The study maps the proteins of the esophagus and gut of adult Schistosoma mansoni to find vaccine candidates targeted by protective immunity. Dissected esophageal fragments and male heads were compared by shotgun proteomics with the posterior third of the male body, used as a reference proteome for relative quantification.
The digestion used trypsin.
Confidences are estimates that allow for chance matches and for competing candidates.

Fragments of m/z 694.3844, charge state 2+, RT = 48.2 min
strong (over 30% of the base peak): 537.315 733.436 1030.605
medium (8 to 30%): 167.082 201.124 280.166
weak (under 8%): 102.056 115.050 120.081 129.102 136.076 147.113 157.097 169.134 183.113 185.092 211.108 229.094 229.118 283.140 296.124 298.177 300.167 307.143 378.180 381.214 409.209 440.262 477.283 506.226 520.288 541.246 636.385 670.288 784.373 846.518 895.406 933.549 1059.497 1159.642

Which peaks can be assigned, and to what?
| m/z | ion |
|---|---|
| 102.056 | a1 |
| 157.097 | int PS-CO |
| 167.082 | int PS-H2O |
| 185.092 | int PS |
| 201.124 | a2 |
| 211.108 | b2-H2O |
| 229.118 | b2 |
| 280.166 | int PSL-H2O |
| 298.177 | int PSL |
| 440.262 | y4 |
| 520.288 | y5-NH3 |
| 537.315 | y5 |
| 636.385 | y6 |
| 733.436 | y7 |
| 846.518 | y8 |
| 933.549 | y9 |
| 1030.605 | y10 |
| 1159.642 | y11 |

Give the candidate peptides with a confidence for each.
EVEPSLPVPPAPR [high, 99%]
Looks chimeric with: GGNVFQIEYAC[Carbamidomethyl]K/2 at m/z 693.33, with b2 115.050, y1 147.113, b3 229.094, y2 307.143, y3 378.180, y4 541.246, y5 670.288